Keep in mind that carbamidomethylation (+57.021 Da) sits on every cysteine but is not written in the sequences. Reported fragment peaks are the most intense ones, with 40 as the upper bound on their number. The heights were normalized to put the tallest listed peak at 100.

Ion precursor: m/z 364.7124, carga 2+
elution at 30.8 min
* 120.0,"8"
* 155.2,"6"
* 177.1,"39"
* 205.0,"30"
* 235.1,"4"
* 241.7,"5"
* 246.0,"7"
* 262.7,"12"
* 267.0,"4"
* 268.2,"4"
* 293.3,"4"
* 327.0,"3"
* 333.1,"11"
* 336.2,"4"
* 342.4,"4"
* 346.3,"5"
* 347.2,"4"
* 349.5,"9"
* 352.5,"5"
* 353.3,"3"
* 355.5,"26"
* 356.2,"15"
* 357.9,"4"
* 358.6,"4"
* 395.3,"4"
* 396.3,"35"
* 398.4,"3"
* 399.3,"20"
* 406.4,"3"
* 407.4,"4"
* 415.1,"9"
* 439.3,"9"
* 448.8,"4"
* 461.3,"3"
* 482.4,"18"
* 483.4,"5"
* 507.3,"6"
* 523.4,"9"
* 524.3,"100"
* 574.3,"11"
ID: GFQGAIK[Label:13C(6)15N(2)] [99%]
Mods: a heavy SILAC label on K7
Formula: C27[13C]6H53N7[15N]2O9
Precursor mass error: -0.8 ppm
Cleavages seen: 5 of 6
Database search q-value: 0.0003
Source protein: Large ribosomal subunit protein uL3 (rplC, A6QJ92)
Species: Staphylococcus aureus
Order taken from the database: G4-A5
Peak assignments: 155.2 (y1); 268.2 (y2); 396.3 (y4); 524.3 (y5); 262.7 (y5++); 336.2 (y6++); 205.0 (b2); 333.1 (b3); 461.3 (b5); 574.3 (b6); 507.3 (y5-NH3); 177.1 (a2); 120.0 (F immonium)

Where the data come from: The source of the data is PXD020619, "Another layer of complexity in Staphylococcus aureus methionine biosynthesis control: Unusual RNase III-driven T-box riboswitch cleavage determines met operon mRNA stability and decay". The analysed material came from Staphylococcus aureus subsp. aureus str. Newman. The sample was digested using trypsin. Precursor fragmentation: CID. Fragment masses are of low resolution, good to about 0.5 m/z.